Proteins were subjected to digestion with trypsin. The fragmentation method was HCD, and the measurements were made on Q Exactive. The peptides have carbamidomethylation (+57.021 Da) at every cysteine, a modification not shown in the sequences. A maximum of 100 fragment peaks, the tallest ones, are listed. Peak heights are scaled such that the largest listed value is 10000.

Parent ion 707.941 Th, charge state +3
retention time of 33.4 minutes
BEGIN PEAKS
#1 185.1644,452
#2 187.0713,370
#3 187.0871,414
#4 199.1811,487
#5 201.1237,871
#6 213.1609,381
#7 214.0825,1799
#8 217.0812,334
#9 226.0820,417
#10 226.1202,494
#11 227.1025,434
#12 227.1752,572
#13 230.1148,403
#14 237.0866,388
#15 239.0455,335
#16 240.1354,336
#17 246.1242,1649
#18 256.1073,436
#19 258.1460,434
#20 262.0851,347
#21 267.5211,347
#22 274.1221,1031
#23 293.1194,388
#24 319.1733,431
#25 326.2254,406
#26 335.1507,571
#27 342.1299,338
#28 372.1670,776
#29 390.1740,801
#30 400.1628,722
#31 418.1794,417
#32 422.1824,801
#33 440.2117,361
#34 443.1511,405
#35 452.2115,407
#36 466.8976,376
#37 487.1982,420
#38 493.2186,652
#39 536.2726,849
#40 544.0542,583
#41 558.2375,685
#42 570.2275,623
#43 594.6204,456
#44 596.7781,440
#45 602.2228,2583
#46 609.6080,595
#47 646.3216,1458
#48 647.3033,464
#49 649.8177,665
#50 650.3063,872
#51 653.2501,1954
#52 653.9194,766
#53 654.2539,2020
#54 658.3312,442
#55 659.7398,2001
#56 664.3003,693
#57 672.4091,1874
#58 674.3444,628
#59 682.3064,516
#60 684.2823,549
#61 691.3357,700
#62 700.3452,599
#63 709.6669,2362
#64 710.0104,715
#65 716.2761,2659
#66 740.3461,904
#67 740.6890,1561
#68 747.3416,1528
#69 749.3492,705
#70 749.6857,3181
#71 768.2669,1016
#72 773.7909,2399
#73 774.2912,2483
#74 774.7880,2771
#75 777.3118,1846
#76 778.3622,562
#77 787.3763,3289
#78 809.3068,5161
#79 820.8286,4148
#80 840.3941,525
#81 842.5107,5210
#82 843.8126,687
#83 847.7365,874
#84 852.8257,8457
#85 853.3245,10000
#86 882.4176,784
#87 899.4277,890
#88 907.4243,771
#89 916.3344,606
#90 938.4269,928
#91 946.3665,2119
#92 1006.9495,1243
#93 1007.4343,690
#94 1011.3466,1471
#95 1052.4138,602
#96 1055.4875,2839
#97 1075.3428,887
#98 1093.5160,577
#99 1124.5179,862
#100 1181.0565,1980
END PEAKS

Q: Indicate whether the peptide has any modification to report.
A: Yes, modified as follows: oxidation on M12.

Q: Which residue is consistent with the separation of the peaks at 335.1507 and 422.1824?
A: Gap 87.0317: serine (S), residue mass 87.0320.

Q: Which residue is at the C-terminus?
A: Arginine (R).

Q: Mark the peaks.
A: 214.0825 is b3-H2O, 335.1507 is y2, 400.1628 is b4-H2O, 422.1824 is y3, 487.1982 is b5-H2O, 493.2186 is y4, 558.2375 is b6-H2O, 570.2275 is y9-CH4SO++, 602.2228 is y9++, 653.2501 is y5, 659.7398 is y10++, 684.2823 is y11-CH4SO++, 716.2761 is y11++, 773.7909 is y12++, 774.2912 is y12++ 13C, 774.7880 is y12++ 13C2, 777.3118 is y13-CH4SO++, 809.3068 is y13++, 820.8286 is y14-CH4SO++, 843.8126 is y14-H2O++, 852.8257 is y14++, 853.3245 is y14++ 13C, 1011.3466 is y8-CH4SO, 1075.3428 is y8

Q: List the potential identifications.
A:
  GSSWSADLDKCM(ox)DCASCR (prob. 99%)

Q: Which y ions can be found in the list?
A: y2, y3, y4, y5, y8, y9, y10, y11, y12, y13 and y14.

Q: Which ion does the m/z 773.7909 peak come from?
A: Assignment for m/z 773.7909: y12++, i.e. the last 12 residues (DLDKCMDCASCR), charge 2+.

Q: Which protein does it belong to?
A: Tumor necrosis factor receptor superfamily member 12A (TNFRSF12A, Q9NP84), residues 39 to 56.

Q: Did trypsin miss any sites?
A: Yes, 1: after K10.